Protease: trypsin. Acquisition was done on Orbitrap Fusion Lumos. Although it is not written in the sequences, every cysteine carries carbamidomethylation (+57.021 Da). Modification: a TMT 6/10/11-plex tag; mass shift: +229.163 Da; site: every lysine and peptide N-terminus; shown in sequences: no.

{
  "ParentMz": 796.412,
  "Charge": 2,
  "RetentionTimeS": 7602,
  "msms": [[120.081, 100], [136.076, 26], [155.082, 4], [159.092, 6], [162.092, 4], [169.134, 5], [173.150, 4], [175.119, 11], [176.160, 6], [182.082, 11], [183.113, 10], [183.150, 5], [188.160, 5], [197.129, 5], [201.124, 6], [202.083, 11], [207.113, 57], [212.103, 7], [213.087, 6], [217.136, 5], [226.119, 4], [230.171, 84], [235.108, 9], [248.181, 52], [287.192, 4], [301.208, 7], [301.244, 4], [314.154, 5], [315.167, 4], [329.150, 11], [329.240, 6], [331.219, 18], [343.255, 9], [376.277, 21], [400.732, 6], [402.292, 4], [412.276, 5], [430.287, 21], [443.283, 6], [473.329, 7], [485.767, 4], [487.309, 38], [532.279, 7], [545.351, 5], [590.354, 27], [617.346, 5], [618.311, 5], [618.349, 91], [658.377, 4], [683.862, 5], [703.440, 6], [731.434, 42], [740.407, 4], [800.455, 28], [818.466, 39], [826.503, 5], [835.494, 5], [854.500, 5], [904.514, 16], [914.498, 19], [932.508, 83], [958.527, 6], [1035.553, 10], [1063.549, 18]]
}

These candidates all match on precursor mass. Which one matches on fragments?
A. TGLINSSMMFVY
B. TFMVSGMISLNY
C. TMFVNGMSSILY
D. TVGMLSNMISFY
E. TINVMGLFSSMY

D - TVGMLSNMISFY. Ion types: b and y; matched: 2 for A, 2 for B, 2 for C, 10 for D and 2 for E.

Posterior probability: 99%
Fragment matches:
182.082  y1
329.150  y2
331.219  b1
430.287  b2
487.309  b3
618.349  b4
731.434  b5
818.466  b6
932.508  b7
1063.549  b8
412.276  b2-H2O
800.455  b6-H2O
914.498  b7-H2O
402.292  a2
590.354  a4
703.440  a5
904.514  a7
1035.553  a8
183.113  LS-H2O internal
201.124  LS internal
202.083  SN internal
207.113  SF-CO internal
235.108  SF internal
315.167  LSN internal
120.081  immonium F
136.076  immonium Y
230.171  whole tag